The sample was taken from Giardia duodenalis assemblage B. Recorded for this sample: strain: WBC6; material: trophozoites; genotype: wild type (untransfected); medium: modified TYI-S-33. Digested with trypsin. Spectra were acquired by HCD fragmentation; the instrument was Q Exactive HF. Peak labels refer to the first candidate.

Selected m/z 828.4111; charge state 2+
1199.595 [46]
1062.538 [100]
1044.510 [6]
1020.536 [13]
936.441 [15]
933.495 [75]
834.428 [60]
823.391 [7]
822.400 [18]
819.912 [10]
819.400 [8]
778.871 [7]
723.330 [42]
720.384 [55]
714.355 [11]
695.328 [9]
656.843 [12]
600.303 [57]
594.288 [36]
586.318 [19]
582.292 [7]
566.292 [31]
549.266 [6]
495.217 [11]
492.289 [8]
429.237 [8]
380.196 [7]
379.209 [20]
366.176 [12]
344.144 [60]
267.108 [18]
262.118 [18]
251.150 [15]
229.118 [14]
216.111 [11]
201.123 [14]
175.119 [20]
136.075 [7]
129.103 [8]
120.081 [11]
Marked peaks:
- 175.119: y1
- 379.209: y3
- 492.289: y4
- 720.384: y6
- 834.428: y7
- 933.495: y8
- 1062.538: y9
- 1199.595: y10
- 600.303: y10(2+)
- 656.843: y11(2+)
- 714.355: y12(2+)
- 778.871: y13(2+)
- 229.118: b2
- 344.144: b3
- 594.288: b5
- 723.330: b6
- 822.400: b7
- 936.441: b8
- 201.123: a2
- 566.292: a5
- 819.400: parent-H2O(2+)
- 251.150: internal LH
- 267.108: internal HE
- 366.176: internal DLH
- 495.217: internal EDLH
- 120.081: F immonium
Sequence: VEDLHEVNPMLGFR
Match probability: 99%
Formula: C73H114N20O22S | Theoretical neutral mass: 1654.8137 Da | Precursor error: -3.7 ppm | Intensity explained: 85% | Taxon: Giardia duodenalis | Residues the ladder does not order: P9-M10, G12-F13